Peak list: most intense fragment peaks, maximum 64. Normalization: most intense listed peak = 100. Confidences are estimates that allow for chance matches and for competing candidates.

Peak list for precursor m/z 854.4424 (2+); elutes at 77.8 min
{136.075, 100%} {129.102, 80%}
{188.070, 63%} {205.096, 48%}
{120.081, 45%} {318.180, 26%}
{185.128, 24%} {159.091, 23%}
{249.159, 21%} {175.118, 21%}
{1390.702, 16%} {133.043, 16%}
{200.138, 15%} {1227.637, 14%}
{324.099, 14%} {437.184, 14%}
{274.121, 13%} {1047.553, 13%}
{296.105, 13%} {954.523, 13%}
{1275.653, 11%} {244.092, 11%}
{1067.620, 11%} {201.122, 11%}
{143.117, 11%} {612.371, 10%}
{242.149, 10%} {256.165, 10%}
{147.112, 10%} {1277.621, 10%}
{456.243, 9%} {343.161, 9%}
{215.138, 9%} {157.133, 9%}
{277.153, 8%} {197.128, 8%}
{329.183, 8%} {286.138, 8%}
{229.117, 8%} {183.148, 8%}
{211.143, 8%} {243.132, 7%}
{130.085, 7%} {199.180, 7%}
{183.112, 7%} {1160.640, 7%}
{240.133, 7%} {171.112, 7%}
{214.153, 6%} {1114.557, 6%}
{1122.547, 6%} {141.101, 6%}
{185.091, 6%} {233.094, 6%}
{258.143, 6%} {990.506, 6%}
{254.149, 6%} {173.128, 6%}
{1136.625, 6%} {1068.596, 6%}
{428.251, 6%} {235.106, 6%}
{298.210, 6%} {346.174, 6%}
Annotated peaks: 205.10 y1 +W; 318.18 y2 +I; 200.14 b2 +AK; 329.18 b3 +E; 612.37 b6 +LGI; 954.52 b10; 1227.64 b12 +LC(cam); 1390.70 b13 +Y; 183.11 b2-NH3; 244.09 int(GGE); 286.14 int(GEV); 343.16 int(GGEV); 428.25 int(KELG); 437.18 int(LC(cam)Y); 133.04 imm(C(cam)); 136.08 imm(Y); 159.09 imm(W)
Ranked matches:
1) AKELGIGGEVLC(cam)YIW, probability 99%
Precursor mass error: +0.0 ppm | Matched intensity: 37% | Cleavages seen: 7 of 14 | Protein's organism: Phaeodactylum tricornutum | Observed mass: 1706.870 Da | Residues the ladder does not order: A1-K2, L4-I6, G7-V10, L11-C12

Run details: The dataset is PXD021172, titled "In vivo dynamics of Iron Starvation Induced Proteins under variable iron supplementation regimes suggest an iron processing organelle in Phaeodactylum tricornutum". The sample originates from Phaeodactylum tricornutum. Sample details: material: cells. Digested with trypsin. What were the spectra measured on? Q Exactive Plus.